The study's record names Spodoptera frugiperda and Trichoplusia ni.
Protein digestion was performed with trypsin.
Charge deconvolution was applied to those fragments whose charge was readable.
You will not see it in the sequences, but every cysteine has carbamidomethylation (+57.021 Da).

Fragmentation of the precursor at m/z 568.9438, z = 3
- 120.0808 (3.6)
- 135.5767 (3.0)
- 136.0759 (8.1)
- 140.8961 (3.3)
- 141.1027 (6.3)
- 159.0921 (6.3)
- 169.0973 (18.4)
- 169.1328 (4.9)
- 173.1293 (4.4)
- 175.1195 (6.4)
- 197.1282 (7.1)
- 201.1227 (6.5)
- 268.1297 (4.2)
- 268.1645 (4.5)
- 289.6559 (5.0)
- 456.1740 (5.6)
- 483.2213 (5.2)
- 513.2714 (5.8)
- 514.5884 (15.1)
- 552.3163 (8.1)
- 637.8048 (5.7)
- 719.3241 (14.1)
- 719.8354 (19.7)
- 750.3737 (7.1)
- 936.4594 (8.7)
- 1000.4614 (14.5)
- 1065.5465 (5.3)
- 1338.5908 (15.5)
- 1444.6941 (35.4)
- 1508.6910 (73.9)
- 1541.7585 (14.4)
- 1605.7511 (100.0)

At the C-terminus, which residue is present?
Arginine, written R.

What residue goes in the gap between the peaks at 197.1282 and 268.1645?
For a gap of 71.0363, the match is alanine (A), with residue mass 71.0371.

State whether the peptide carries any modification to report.
Yes - oxidation on M9.

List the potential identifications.
- VPAVNSHWM[Oxidation]DTYIR [99%]

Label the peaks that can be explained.
136.08 (imm(Y)), 141.10 (int. PA-CO), 159.09 (imm(W)), 169.10 (int. PA), 169.13 (a2), 175.12 (y1), 197.13 (b2), 268.16 (b3), 552.32 (y4), 719.32 (y11^2+), 750.37 (y6-CH4SO), 936.46 (y7-CH4SO), 1000.46 (y7), 1338.59 (y10), 1444.69 (y12-CH4SO), 1508.69 (y12), 1541.76 (y13-CH4SO), 1605.75 (y13)